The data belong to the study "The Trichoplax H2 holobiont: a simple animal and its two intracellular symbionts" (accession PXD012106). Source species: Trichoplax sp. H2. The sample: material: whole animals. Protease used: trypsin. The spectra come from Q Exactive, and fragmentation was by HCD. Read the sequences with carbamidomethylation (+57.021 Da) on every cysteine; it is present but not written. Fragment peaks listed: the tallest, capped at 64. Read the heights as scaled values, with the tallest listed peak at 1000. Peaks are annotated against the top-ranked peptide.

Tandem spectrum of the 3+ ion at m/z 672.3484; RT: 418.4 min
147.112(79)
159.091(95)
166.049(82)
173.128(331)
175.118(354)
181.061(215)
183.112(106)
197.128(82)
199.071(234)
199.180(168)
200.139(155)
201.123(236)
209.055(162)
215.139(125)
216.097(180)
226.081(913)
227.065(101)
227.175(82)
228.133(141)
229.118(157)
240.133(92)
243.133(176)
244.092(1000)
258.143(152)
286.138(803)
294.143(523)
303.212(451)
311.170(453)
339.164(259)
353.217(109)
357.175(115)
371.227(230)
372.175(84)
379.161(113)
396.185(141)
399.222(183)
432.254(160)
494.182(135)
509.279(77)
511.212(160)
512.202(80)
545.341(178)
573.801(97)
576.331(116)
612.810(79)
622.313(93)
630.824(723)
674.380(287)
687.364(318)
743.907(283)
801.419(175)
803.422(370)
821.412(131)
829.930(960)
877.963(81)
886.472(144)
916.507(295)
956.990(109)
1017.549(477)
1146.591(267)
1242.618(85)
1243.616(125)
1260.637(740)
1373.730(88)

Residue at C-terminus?
Arginine (R)

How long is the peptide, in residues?
Residue count: 17.

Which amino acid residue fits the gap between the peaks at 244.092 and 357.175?
A gap of 113.083 fits leucine or isoleucine (L/I), residue mass 113.084.

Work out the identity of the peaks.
{"175.12": "y1 +R", "303.21": "y2 +K", "432.25": "y3 +E", "545.34": "y4 +L", "674.38": "y5 +E", "803.42": "y6 +E", "916.51": "y7 +L", "1017.55": "y8 +T", "509.28": "y8^2", "1146.59": "y9 +E", "573.80": "y9^2", "1260.64": "y10 +N", "630.82": "y10^2", "1373.73": "y11 +I", "687.36": "y11^2", "743.91": "y12^2 +L", "801.42": "y13^2 +D", "829.93": "y14^2 +G", "886.47": "y15^2 +I", "244.09": "b2 +EN", "357.18": "b3 +I", "1242.62": "y10-H2O", "1243.62": "y10-NH3", "622.31": "y10-NH3^2", "821.41": "y14-NH3^2", "877.96": "y15-NH3^2", "226.08": "b2-H2O", "227.07": "b2-NH3", "339.16": "b3-H2O", "396.19": "b4-H2O", "511.21": "b5-H2O", "512.20": "b5-NH3", "216.10": "a2", "197.13": "internal TL-H2O", "199.18": "internal LI-CO", "200.14": "internal NI-CO", "201.12": "internal DL-CO", "215.14": "internal TL", "227.18": "internal LI", "228.13": "internal NI", "229.12": "internal DL", "240.13": "internal EK-H2O", "243.13": "internal LE", "258.14": "internal EK", "286.14": "internal IGD", "353.22": "internal LEK-H2O", "371.23": "internal LEK", "372.18": "internal LEE", "399.22": "internal IGDL"}

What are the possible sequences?
- ENIGDLINETLEELEKR - very strong